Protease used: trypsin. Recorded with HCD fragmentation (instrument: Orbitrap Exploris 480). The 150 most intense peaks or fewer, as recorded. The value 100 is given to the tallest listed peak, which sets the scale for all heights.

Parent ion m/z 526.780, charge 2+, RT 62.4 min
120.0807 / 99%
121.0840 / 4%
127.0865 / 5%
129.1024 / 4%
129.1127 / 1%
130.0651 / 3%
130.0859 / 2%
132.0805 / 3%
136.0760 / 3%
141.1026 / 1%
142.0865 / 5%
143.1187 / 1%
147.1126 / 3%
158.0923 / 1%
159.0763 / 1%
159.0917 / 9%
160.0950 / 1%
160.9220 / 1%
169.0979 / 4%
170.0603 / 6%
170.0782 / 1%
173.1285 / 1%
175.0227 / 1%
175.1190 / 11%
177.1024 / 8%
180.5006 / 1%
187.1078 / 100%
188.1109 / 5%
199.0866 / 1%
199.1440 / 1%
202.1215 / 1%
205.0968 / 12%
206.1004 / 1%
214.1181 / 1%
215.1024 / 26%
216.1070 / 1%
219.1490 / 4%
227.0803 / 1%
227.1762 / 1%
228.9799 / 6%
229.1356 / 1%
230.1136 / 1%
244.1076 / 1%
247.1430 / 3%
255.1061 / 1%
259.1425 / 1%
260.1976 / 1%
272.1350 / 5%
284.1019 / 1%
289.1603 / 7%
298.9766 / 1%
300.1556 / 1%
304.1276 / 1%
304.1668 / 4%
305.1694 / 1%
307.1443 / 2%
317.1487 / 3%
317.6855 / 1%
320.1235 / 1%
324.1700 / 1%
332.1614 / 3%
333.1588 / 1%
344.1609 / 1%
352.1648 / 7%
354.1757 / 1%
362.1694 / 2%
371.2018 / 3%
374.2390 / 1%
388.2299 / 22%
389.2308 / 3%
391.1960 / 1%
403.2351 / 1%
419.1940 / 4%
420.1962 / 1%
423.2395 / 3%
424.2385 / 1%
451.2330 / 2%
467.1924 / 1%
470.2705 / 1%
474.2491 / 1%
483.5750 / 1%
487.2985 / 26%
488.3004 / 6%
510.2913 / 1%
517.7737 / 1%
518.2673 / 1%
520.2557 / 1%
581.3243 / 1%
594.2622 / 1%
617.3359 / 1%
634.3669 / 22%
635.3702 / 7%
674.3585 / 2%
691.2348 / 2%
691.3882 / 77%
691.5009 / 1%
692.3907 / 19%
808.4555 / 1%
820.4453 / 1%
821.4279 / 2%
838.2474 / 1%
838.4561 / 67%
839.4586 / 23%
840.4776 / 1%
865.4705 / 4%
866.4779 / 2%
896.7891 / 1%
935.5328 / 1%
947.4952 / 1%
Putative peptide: DVFGFVVNR (99%)
Modified residues: none
Monoisotopic mass: 1051.5451 Da
Share of listed intensity explained: 84%
Labelled peaks:
175.1190  y1
289.1603  y2
388.2299  y3
487.2985  y4
634.3669  y5
317.6855  y5²⁺
691.3882  y6
838.4561  y7
215.1024  b2
362.1694  b3
419.1940  b4
158.0923  y1-NH3
272.1350  y2-NH3
371.2018  y3-NH3
470.2705  y4-NH3
617.3359  y5-NH3
674.3585  y6-NH3
821.4279  y7-NH3
344.1609  b3-H2O
187.1078  a2
391.1960  a4
517.7737  p-H2O²⁺
518.2673  p-NH3²⁺
177.1024  internal-FG-CO
199.1440  internal-VV
205.0968  internal-FG
214.1181  internal-VN
219.1490  internal-VF-CO
247.1430  internal-VF
304.1668  internal-VFG
352.1648  internal-FGF
403.2351  internal-GFVV
451.2330  internal-VFGF
120.0807  immonium F
129.1127  immonium R
121.0840  immonium F+i
188.1109  a2+i
206.1004  internal-FG+i
216.1070  b2+i
305.1694  internal-VFG+i
389.2308  y3+i
420.1962  b4+i
488.3004  y4+i
635.3702  y5+i
692.3907  y6+i
839.4586  y7+i